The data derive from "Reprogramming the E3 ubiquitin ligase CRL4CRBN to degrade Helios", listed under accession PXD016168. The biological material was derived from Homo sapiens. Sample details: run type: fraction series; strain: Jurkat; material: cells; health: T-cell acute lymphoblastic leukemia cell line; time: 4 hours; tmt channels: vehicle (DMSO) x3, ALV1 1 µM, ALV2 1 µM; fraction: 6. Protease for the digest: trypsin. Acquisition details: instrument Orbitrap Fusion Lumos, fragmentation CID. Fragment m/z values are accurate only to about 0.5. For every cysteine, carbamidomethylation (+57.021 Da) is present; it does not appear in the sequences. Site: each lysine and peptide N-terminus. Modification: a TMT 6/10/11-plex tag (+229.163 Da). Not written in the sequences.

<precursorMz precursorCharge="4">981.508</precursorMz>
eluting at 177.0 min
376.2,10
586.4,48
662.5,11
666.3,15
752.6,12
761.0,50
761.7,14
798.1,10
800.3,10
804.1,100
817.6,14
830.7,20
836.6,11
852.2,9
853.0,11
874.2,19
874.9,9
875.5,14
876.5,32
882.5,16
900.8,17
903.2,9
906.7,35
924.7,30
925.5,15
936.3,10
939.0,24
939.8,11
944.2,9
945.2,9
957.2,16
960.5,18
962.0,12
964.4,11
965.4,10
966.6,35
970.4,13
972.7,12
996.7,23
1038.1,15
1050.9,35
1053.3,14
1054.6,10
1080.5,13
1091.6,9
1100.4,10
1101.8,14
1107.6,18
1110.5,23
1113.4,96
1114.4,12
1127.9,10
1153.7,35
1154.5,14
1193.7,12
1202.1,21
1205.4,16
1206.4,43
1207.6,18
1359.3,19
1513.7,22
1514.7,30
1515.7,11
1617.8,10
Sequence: GQYQGLSQDPNSLSNLDQDLPNN(+0.98)MIHQVPIK
Probability correct: 40%
Other contenders: GQYQGLSQDPNSLSNLDQDLPN(+0.98)NMIHQVPIK - 35%; GQYQGLSQDPNSLSNLDQDLPNNMIHQ(+0.98)VPIK - 15%
The doubt is over which residue is modified.
Protein match: UDP-glucose:glycoprotein glucosyltransferase 1 (UGGT1, Q9NYU2)
Species: Homo sapiens
Annotated peaks (first sequence):
376.2,10 [y1]
586.4,48 [y3]
662.5,11 [unknown]
666.3,15 [unknown]
752.6,12 [unknown]
761.0,50 [y11 2+]
761.7,14 [unknown]
798.1,10 [unknown]
800.3,10 [unknown]
804.1,100 [unknown]
817.6,14 [y12 2+]
830.7,20 [unknown]
836.6,11 [unknown]
852.2,9 [unknown]
853.0,11 [unknown]
874.2,19 [y21 3+]
874.9,9 [unknown]
875.5,14 [unknown]
876.5,32 [b6]
882.5,16 [unknown]
900.8,17 [unknown]
903.2,9 [unknown]
906.7,35 [y22 3+]
924.7,30 [unknown]
925.5,15 [unknown]
936.3,10 [unknown]
939.0,24 [y14 2+ or y23-H2O 3+]
939.8,11 [unknown]
944.2,9 [unknown]
945.2,9 [unknown]
957.2,16 [unknown]
960.5,18 [unknown]
962.0,12 [unknown]
964.4,11 [unknown]
965.4,10 [unknown]
966.6,35 [b16 2+]
970.4,13 [unknown]
972.7,12 [unknown]
996.7,23 [y15 2+]
1038.1,15 [unknown]
1050.9,35 [unknown]
1053.3,14 [y16 2+]
1054.6,10 [unknown]
1080.5,13 [unknown]
1091.6,9 [b8]
1100.4,10 [unknown]
1101.8,14 [unknown]
1107.6,18 [unknown]
1110.5,23 [unknown]
1113.4,96 [unknown]
1114.4,12 [unknown]
1127.9,10 [unknown]
1153.7,35 [y18 2+]
1154.5,14 [unknown]
1193.7,12 [unknown]
1202.1,21 [b20 2+]
1205.4,16 [unknown]
1206.4,43 [b9]
1207.6,18 [b9 13C]
1359.3,19 [y22 2+]
1513.7,22 [unknown]
1514.7,30 [unknown]
1515.7,11 [unknown]
1617.8,10 [b13]